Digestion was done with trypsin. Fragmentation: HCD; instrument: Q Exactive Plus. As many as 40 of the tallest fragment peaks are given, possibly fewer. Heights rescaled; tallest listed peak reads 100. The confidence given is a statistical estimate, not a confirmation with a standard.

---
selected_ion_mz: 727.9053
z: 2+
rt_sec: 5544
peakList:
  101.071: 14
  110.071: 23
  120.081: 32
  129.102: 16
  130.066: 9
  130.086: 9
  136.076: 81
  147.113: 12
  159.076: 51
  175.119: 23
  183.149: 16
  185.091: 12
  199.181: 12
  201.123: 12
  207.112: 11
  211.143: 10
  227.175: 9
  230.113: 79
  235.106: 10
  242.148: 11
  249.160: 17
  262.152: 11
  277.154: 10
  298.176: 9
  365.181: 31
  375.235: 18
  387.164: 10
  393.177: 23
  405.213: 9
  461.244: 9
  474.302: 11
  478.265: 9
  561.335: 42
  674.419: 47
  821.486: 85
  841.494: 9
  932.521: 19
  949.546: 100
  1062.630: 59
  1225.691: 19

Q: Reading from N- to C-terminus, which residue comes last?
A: R = arginine.

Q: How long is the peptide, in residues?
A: Peptide length = 13 residues.

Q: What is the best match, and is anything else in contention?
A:
1. TGAYLQFLSVLSR: 99%

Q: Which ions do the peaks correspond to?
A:
m/z 949.55: y8
m/z 821.49: y7
m/z 136.08: immonium Y
m/z 230.11: b3
m/z 1062.63: y9
m/z 159.08: b2
m/z 674.42: y6
m/z 561.34: y5
m/z 120.08: immonium F
m/z 365.18: a4
m/z 175.12: y1
m/z 393.18: b4
m/z 1225.69: y10
m/z 932.52: y8-NH3
m/z 375.24: y3
m/z 249.16: int(YL-CO)
m/z 101.07: immonium Q
m/z 201.12: int(LS)
m/z 474.30: y4
m/z 207.11: int(AY-CO)
m/z 262.15: y2
m/z 242.15: int(LQ)
m/z 277.15: int(YL)
m/z 235.11: int(AY)
m/z 405.21: int(YLQ)

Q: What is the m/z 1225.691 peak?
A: Identity of m/z 1225.691: y10 - the last 10 residues (YLQFLSVLSR), charge 1+.

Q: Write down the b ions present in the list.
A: b2, b3 and b4.

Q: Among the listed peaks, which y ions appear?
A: y1, y2, y3, y4, y5, y6, y7, y8, y9 and y10.